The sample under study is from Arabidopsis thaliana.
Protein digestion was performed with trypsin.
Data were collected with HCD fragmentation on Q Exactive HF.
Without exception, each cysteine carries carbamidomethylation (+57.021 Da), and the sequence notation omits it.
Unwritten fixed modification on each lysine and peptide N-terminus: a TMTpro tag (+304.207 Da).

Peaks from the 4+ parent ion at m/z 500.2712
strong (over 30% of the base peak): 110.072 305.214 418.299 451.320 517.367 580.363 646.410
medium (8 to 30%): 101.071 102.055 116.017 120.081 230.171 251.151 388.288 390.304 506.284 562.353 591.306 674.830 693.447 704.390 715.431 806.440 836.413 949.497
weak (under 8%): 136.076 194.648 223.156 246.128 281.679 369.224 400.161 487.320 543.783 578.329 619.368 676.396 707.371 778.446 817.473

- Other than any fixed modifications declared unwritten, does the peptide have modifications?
  None.

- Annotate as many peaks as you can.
  451.320 → y1 +K
418.299 → b1 +L
578.329 → b2 +C
707.371 → b3 +E
836.413 → b4 +E
949.497 → b5 +L
543.783 → b6++ +H
674.830 → b8++ +FD
562.353 → y2-NH3
281.679 → y2-NH3++
390.304 → a1
223.156 → int LH-CO
251.151 → int LH
400.161 → int HFD
101.071 → imm. Q
102.055 → imm. E
110.072 → imm. H
120.081 → imm. F
305.214 → tag ion

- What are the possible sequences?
  LCEELHFDAQK, secure, 99%

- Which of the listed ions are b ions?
  b1, b2, b3, b4, b5, b6 and b8.

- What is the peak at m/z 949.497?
  The ion b5 gives the peak at m/z 949.497; it corresponds to the first 5 residues (LCEEL), charge 1+.

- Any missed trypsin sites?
  The peptide contains none.